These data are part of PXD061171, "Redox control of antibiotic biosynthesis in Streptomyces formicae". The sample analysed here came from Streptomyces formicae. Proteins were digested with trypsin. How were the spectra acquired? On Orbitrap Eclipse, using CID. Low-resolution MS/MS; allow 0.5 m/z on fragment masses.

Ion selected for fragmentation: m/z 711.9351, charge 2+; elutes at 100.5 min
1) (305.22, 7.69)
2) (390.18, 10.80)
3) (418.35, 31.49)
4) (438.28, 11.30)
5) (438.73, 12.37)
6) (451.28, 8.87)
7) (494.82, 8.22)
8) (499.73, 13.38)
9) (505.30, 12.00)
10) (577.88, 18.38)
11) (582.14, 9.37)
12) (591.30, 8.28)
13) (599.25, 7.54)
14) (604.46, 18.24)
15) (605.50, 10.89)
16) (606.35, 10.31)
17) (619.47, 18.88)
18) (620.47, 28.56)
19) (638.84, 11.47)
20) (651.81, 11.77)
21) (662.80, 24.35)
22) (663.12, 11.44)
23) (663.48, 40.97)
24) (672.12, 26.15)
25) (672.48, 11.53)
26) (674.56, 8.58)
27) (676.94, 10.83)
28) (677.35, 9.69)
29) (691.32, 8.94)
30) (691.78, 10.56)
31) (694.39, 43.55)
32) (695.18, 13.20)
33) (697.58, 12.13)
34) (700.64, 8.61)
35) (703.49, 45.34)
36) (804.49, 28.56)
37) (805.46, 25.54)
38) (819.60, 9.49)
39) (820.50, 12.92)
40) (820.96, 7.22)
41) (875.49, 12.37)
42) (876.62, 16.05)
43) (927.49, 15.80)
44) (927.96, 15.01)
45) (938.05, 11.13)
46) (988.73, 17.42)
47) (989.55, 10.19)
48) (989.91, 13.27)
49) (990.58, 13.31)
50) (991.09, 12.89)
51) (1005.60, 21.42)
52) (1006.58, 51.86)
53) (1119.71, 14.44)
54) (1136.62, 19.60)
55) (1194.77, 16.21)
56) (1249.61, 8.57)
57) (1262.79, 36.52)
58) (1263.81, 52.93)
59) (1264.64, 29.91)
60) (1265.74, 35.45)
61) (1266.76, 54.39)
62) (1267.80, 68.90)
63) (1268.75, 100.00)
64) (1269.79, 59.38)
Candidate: (tmtpro)-LSVAEALFLR
Posterior probability: 90%
Modifications: a TMTpro tag on the N-terminus
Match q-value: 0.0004
Protein: Catalyzes the cleavage of p-aminobenzoyl-glutamate to p-aminobenzoate and glutamate, subunit A (KY5_0868, A0A291Q315)
Position in protein: 437-446
Stretches of unproven order: A4-E5, F8-R10
Ions assigned: y5 at 619.47; y7 at 819.60; y9 at 1005.60; b1 at 418.35; b2 at 505.30; b3 at 604.46; b5 at 804.49; b6 at 875.49; b7 at 988.73; b7+i at 989.55